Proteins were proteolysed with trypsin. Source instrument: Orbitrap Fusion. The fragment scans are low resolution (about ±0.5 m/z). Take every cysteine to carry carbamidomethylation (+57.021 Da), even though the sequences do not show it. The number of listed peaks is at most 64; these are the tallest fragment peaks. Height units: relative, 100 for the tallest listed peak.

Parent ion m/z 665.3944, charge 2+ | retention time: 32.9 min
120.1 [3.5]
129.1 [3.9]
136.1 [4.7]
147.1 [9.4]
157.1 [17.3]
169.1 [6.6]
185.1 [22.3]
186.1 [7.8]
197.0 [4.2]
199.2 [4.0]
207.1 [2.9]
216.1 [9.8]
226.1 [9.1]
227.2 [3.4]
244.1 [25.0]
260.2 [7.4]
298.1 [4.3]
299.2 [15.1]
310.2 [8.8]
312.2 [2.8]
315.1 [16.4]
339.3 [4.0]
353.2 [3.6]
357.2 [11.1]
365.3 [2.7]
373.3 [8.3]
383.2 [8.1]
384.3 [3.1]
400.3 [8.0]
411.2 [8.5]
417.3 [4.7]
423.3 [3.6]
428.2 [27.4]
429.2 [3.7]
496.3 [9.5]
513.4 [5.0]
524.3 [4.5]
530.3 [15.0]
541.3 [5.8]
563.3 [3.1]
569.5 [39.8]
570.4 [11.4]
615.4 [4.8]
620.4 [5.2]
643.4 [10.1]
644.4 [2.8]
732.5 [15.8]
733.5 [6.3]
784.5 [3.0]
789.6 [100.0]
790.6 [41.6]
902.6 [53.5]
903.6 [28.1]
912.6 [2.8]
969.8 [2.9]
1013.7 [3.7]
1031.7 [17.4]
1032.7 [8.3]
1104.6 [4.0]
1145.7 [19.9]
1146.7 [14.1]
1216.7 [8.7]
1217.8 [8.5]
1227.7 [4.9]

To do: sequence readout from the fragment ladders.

In neutral form, the 2+ precursor at m/z 665.3944 has a mass of 1328.774 Da.

y series, reading in from the C-terminus, initial value water plus a proton (19.018):
y1 147.1: +128.1 = K/Q
y2 260.2: +113.1 = L/I
y3 373.3: +113.1 = L/I
y5 569.5: +196.2 = perhaps P + V (order unknown)
y6 732.5: +163.0 = Y
y7 789.6: +57.1 = G
y8 902.6: +113.0 = L/I
y9 1031.7: +129.1 = E
y10 1145.7: +114.0 = N
y11 1216.7: +71.0 = A
MH+ - last y ion: 113.1 = L/I

b ladder, starting at 1.007 for a proton, read from the N-terminus:
b2 185.1: +184.1 = perhaps A + L/I, or P + S (order unknown)
b3 299.2: +114.1 = N
b4 428.2: +129.0 = E
b5 541.3: +113.1 = L/I

These singly charged ions give only part of the sequence: LANELGY{196.2}LL(K/Q). L is written for L/I.

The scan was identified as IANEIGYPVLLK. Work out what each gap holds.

The gap of 196.2 is PV, calculated 196.121.
Its calculated mass is 1328.770 Da, and the precursor gives 1328.774.

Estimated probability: 0.99
Fragment annotation: y1 = 147.1, y2 = 260.2, y3 = 373.3, y5 = 569.5, y6 = 732.5, y7 = 789.6, y8 = 902.6, y9 = 1031.7, y10 = 1145.7, y11 = 1216.7, b2 = 185.1, b3 = 299.2, b4 = 428.2, b5 = 541.3, y1-H2O = 129.1, y9-H2O = 1013.7, b4-NH3 = 411.2, b5-NH3 = 524.3, a2 = 157.1, a4 = 400.3, a5 = 513.4, immonium Y = 136.1, b4 isotope = 429.2, y5 isotope = 570.4, y7 isotope = 790.6, y8 isotope = 903.6, y9 isotope = 1032.7, y10 isotope = 1146.7